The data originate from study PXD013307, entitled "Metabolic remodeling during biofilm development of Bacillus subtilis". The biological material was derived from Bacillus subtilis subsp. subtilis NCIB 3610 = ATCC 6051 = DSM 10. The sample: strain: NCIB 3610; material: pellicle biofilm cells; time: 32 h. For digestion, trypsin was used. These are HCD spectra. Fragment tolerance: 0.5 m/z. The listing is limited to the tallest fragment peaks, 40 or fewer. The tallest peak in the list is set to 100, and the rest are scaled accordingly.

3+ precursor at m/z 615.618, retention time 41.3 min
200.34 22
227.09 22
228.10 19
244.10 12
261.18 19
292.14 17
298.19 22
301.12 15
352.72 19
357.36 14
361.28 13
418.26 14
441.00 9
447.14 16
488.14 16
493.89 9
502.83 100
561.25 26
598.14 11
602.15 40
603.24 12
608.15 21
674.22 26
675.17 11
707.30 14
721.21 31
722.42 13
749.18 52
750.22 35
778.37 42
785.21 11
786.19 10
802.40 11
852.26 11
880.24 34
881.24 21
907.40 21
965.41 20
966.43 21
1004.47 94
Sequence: SREDNFMYQINWNK, 99%
Molecular formula: C81H117N23O25S
Theoretical neutral mass: 1843.8312 Da
Intensity explained: 40%
Cleavages seen: 10 of 13
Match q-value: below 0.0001
Protein's organism: Bacillus subtilis
Observed mass: 1843.832 Da
Stretches of unproven order: S1-R2, E3-D4, N13-K14
Fragment matches:
m/z 261.18: y2
m/z 447.14: y3
m/z 561.25: y4
m/z 674.22: y5
m/z 802.40: y6
m/z 965.41: y7
m/z 244.10: b2
m/z 488.14: b4
m/z 602.15: b5
m/z 749.18: b6
m/z 880.24: b7
m/z 441.00: b7²⁺
m/z 227.09: b2-NH3
m/z 721.21: a6
m/z 603.24: b5 iso1
m/z 675.17: y5 iso1
m/z 881.24: b7 iso1